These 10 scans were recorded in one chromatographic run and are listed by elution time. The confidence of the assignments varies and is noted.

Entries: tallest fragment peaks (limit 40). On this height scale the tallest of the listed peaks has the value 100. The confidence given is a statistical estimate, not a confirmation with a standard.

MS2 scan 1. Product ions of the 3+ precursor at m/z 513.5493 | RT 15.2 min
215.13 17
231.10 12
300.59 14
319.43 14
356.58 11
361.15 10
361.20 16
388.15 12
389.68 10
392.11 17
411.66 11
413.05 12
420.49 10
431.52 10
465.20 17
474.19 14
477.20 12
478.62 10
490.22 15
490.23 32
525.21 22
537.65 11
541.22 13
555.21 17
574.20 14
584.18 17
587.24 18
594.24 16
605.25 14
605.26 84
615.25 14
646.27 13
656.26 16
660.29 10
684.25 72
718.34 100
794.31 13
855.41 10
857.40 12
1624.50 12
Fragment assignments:
361.20 → y2
490.23 → y3
605.26 → y4
718.34 → y5
855.41 → y6
684.25 → b5
525.21 → b8++
587.24 → y4-H2O
555.21 → b4-H2O
656.26 → a5
477.20 → int(E(-18.01)HID)
Candidate peptides:
1) QHFC(+57.02)E(-18.01)HIDEWR [0.70]

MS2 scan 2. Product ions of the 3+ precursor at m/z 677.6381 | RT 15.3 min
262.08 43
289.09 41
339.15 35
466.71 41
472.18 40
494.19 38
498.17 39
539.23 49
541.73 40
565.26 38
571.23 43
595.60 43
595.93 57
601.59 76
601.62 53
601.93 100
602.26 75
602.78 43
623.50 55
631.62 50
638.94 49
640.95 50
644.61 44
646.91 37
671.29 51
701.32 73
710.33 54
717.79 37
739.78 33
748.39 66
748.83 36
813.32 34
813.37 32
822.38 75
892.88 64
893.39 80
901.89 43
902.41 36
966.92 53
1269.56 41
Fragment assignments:
748.39 → y6
701.32 → y12++
901.89 → y15++
813.37 → y14-NH3++
892.88 → y15-H2O++
893.39 → y15-NH3++
813.32 → b14-H2O++
Candidate peptides:
1) VEC(+57.02)QISQ(-17.03)C(+57.02)GTHTVC(+57.02)QLK [0.30]

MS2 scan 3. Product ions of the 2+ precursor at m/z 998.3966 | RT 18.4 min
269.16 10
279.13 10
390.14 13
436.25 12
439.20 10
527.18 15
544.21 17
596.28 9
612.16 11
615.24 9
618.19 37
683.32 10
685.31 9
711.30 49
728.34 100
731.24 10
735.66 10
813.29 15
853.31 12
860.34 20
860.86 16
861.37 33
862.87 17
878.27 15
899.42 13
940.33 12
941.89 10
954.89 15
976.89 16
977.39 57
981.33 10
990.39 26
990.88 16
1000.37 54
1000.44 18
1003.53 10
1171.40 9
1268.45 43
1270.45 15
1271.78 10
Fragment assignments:
940.33 → y7
1171.40 → y9
1268.45 → y10
860.86 → y14++
544.21 → b4
615.24 → b5
527.18 → b4-NH3
711.30 → b6-NH3
861.37 → y14++ isotope
Candidate peptides:
1) DC(+57.02)PK(+43.01)ALPC(+57.02)AESC(+57.02)EC(+57.02)QK [0.40]

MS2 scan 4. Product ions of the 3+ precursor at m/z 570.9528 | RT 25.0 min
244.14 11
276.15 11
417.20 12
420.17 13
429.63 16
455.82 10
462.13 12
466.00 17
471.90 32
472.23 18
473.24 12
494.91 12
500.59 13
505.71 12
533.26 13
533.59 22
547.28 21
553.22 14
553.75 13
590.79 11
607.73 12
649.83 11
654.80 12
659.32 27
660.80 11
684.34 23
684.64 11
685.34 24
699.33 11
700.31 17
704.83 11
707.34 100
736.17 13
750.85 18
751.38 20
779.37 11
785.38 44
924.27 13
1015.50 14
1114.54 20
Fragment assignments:
547.28 → y5
684.34 → y6
785.38 → y7
1114.54 → y10
707.34 → y13++
750.85 → y14++
533.26 → y15+++
649.83 → y12-H2O++
533.59 → y15+++ isotope
Candidate peptides:
1) IPSPTTTDLTHQNTGK [0.90]

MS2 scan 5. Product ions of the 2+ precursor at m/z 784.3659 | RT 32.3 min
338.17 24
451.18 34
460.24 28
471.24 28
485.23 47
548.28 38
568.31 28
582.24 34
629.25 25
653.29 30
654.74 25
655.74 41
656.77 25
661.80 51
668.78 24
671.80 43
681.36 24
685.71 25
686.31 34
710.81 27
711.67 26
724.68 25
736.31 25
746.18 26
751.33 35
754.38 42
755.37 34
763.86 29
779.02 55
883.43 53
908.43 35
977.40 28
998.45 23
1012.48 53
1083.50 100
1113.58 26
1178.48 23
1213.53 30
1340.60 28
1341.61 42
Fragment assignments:
568.31 → y4
754.38 → y5
883.43 → y6
1012.48 → y7
1083.50 → y8
1340.60 → y10
485.23 → b4
661.80 → y10-H2O++
1341.61 → y10 isotope
Candidate peptides:
1) NLQEAEEWYK(+43.01)SK [0.60]
2) NLQEAEEWYKSK(+43.01) [0.25]
The fragments leave the site open.

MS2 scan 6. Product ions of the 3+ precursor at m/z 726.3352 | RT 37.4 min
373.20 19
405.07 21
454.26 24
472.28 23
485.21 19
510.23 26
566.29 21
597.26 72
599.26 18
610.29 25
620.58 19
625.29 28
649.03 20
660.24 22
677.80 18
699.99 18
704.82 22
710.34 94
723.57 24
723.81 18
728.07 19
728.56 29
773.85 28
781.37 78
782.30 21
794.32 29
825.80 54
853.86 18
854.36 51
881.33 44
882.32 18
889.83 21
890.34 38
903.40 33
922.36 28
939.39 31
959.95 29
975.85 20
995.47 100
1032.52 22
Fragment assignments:
510.23 → y4
597.26 → y5
710.34 → y6
781.37 → y7
485.21 → y9++
704.82 → y14++
373.20 → b4
472.28 → b5
454.26 → b5-H2O
Candidate peptides:
1) TSAIVC(+57.02)HPN(+0.98)GVAGMAISYDGR [0.80]

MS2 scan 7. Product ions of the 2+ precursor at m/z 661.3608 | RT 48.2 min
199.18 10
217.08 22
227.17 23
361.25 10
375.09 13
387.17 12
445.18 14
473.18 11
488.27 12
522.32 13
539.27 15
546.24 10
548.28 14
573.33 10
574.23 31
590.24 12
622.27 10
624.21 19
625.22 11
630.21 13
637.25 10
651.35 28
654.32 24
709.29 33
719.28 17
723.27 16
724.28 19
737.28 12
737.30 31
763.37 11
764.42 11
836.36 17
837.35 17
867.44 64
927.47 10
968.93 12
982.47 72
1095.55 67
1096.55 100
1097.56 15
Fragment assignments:
522.32 → y4
867.44 → y7
982.47 → y8
1095.55 → y9
548.28 → y9++
199.18 → a2
Candidate peptides:
1) IILDTDEYVLK [0.90]

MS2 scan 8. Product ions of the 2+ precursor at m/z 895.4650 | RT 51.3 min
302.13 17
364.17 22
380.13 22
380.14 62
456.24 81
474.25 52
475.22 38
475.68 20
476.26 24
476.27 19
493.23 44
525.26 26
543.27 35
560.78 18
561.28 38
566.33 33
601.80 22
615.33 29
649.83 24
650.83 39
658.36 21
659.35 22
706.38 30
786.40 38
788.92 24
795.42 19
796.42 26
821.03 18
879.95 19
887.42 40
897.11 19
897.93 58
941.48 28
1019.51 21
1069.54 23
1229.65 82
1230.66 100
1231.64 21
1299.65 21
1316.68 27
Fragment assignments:
476.27 → y4
1019.51 → y9
1229.65 → y11
615.33 → y11++
1316.68 → y12
795.42 → y15++
474.25 → b5
561.28 → b6
1299.65 → y12-NH3
649.83 → y12-H2O++
786.40 → y15-H2O++
456.24 → b5-H2O
543.27 → b6-H2O
302.13 → int(EAT)
1230.66 → y11 isotope
Candidate peptides:
1) TVTTASPLEEATLSELK [0.90]

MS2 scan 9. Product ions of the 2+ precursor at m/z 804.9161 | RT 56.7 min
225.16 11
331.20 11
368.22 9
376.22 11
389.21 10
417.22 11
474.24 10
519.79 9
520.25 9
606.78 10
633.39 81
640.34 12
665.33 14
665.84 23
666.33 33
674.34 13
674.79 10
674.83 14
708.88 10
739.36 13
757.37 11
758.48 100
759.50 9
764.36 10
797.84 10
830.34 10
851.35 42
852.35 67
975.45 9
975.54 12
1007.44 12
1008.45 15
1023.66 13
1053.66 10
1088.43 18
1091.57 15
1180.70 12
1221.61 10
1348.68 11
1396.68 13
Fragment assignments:
851.35 → y7
1007.44 → y8
1396.68 → y11
376.22 → b3
758.48 → b6
1180.70 → b10
1008.45 → y8 isotope
Candidate peptides:
1) LVYLLRPPVESYC(+57.02) [0.80]

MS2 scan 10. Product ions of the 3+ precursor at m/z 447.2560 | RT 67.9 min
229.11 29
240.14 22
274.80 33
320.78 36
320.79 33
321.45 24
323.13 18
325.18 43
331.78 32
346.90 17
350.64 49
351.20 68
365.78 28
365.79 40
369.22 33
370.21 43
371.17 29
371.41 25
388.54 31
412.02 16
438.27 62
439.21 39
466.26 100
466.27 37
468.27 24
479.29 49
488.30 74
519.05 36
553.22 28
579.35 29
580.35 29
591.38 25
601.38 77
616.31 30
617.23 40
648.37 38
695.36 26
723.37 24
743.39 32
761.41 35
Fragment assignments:
488.30 → y4
601.38 → y5
761.41 → y6
369.22 → b4
466.27 → b5
579.35 → b6
743.39 → y6-H2O
351.20 → b4-H2O
438.27 → a5
Candidate peptides:
1) PLGTPLC(+57.02)IIVEK [0.85]

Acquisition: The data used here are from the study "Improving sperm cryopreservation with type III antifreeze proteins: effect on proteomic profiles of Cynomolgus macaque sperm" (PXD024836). Experimental condition: organism: Macaca fascicularis; material: sperm. Proteins were subjected to digestion with trypsin. Instrument: timsTOF Pro.